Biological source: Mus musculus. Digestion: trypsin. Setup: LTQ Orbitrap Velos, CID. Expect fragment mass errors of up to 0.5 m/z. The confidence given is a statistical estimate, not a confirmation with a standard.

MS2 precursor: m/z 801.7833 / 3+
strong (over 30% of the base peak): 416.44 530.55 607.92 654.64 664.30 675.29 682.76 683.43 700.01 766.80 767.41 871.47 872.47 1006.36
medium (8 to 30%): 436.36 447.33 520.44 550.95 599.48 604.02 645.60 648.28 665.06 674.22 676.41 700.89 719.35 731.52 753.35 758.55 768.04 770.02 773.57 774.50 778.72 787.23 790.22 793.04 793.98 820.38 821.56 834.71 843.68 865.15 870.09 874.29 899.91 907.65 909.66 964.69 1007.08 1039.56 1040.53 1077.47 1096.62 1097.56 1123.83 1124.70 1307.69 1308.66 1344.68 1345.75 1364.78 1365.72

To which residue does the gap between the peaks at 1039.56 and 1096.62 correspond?
The residue matching the gap of 57.06 is glycine (G), residue mass 57.02.

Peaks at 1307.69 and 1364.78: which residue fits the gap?
A residue mass of 57.02, that of glycine (G), matches the observed gap of 57.09.

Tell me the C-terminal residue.
Lysine, K.

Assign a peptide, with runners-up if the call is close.
[TMT6plex]-K[TMT6plex]EDIDFTGPAPVC[Nethylmaleimide]AK[TMT6plex]
Posterior probability: 99%
Not ruled out: nothing close

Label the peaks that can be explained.
530.55: b5++ | 871.47: y5+ | 767.41: b10++ | 872.47: y5+ M+1 | 416.44: b3++ | 654.64: b7++ | 675.29: y3+ | 682.76: b8++ | 436.36: y5++ | 1039.56: y7+ | 731.52: b9++ | 865.15: b12++ | 604.02: b6++ | 1096.62: y8+ | 1344.68: y10+ | 676.41: y3+ M+1 | 1345.75: y10+ M+1 | 1040.53: y7+ M+1 | 1097.56: y8+ M+1 | 1364.78: b8+ | 787.23: y12++ | 1307.69: b7+ | 520.44: y7++ | 447.33: y2+ | 1308.66: b7+ M+1 | 1365.72: b8+ M+1 | 599.48: y9++

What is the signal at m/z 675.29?
Ion: y3+. m/z: 675.29. Corresponds to the last 3 residues (CAK), charge 1+.

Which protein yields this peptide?
Probable leucine--tRNA ligase, mitochondrial (Lars2, Q8VDC0), residues 613 to 627.

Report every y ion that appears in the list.
y2, y3, y5, y7, y8, y9, y10 and y12.

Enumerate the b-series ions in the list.
b3, b5, b6, b7, b8, b9, b10 and b12.